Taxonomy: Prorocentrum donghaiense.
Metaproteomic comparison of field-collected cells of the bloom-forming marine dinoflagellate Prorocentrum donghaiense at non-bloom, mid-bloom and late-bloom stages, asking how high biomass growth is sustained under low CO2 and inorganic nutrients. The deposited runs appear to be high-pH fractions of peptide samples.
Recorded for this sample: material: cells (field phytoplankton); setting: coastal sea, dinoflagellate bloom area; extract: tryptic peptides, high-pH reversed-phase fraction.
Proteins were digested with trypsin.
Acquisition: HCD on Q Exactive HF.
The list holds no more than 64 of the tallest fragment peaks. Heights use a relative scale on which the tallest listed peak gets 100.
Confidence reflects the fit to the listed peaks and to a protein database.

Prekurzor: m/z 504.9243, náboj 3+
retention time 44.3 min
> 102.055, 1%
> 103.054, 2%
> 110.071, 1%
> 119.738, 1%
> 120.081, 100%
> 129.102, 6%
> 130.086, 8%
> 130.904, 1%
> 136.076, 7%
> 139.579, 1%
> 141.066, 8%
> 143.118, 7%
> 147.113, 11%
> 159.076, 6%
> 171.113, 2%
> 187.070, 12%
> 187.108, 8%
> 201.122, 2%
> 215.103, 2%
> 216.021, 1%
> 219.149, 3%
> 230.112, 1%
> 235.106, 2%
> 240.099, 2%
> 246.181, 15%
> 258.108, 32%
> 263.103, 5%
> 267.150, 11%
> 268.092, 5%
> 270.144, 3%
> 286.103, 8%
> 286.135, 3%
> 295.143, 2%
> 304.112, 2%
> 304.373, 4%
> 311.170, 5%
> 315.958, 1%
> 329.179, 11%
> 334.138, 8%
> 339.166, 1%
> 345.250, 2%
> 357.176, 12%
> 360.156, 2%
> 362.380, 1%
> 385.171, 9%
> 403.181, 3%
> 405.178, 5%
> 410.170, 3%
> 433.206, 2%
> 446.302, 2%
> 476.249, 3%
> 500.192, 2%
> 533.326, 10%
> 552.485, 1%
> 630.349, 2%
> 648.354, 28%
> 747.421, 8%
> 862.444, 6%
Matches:
1. ADAVFFDVDSTVVK - high
Chemical formula: C69H105N15O23
Calculated mass: 1511.7508 Da
Error: +0.2 ppm
Cleavages seen: 11 of 13
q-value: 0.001
Fragment ions:
- y1+, 147.113
- y2+, 246.181
- y3+, 345.250
- y4+, 446.302
- y5+, 533.326
- y6+, 648.354
- y7+, 747.421
- y8+, 862.444
- b2+, 187.070
- b3+, 258.108
- b4+, 357.176
- y1-H2O+, 129.102
- y1-NH3+, 130.086
- y6-H2O+, 630.349
- b3-H2O+, 240.099
- b4-H2O+, 339.166
- a2+, 159.076
- a3+, 230.112
- a4+, 329.179
- internal AV-CO, 143.118
- internal AV, 171.113
- internal DV-CO, 187.108
- internal TV, 201.122
- internal DV, 215.103
- internal FD-CO, 235.106
- internal FD, 263.103
- internal FF-CO, 267.150
- internal DST-H2O, 286.103
- internal FF, 295.143
- internal DST, 304.112
- internal VDST, 403.181
- internal FFD, 410.170
- internal DAVF, 433.206
- imm F, 120.081